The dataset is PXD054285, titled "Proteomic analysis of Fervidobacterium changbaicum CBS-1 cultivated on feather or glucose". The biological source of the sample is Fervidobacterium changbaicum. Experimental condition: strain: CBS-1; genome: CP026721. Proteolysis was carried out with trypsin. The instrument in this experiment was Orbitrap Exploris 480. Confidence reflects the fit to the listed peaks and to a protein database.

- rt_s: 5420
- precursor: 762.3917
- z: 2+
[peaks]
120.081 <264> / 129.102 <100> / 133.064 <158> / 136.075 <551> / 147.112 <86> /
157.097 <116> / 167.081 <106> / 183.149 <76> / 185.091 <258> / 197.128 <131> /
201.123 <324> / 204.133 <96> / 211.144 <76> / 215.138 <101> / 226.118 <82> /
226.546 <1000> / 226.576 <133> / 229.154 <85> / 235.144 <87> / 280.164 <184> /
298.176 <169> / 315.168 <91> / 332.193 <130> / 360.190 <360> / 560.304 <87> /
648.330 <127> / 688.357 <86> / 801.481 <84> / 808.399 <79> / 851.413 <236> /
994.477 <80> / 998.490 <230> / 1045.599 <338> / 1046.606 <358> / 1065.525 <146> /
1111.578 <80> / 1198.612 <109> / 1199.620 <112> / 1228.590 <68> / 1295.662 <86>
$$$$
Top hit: DIPSLFYQDIQGK
Probability correct: 99%
Formula: C70H106N16O22; Theoretical neutral mass: 1522.7668 Da; Mass error: +1.4 ppm; Explained intensity: 42%; Bonds covered: 10 of 12; Source protein: RND transporter (CBS1_07255, A0ABX5QSV2); Taxon: Fervidobacterium changbaicum; Observed mass: 1522.769 Da; Order taken from the database: D1-I2, D9-I10
What each peak is: 136.075 imm Y; 201.123 a_2; 120.081 imm F; 851.413 y_7; 998.490 y_8; 298.176 a_3; 332.193 y_3; 648.330 y_11²⁺; 1199.620 y_10+i; 1198.612 y_10; 129.102 y_1-H2O; 204.133 y_2; 315.168 y_3-NH3; 560.304 y_5; 1295.662 y_11; 688.357 y_6; 147.112 y_1; 1111.578 y_9